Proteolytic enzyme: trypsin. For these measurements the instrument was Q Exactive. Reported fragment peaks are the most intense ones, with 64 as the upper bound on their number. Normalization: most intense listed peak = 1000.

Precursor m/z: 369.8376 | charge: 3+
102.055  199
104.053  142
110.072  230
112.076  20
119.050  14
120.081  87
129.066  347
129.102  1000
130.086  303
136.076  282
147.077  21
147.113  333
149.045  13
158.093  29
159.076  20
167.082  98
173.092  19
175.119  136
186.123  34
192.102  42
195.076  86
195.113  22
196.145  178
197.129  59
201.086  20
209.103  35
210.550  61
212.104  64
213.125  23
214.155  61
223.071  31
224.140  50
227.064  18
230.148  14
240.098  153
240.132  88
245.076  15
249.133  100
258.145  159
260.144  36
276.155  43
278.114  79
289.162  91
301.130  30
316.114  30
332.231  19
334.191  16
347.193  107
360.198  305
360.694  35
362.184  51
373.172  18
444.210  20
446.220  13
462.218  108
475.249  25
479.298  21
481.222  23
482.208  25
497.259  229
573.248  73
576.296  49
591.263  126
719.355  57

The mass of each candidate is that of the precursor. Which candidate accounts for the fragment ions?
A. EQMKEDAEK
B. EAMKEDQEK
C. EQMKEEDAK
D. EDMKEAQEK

EQMKEDAEK, option A. b and y ions matched to peaks: 6 for A, 3 for B, 4 for C and 4 for D.

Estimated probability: 0.99
Annotation: 147.113 is y1, 276.155 is y2, 347.193 is y3, 462.218 is y4, 591.263 is y5, 719.355 is y6, 129.102 is y1-H2O, 130.086 is y1-NH3, 258.145 is y2-H2O, 444.210 is y4-H2O, 573.248 is y5-H2O, 481.222 is y8-NH3^2, 240.098 is b2-H2O, 102.055 is a1, 316.114 is internal EDA, 373.172 is internal KED, 104.053 is imm(M)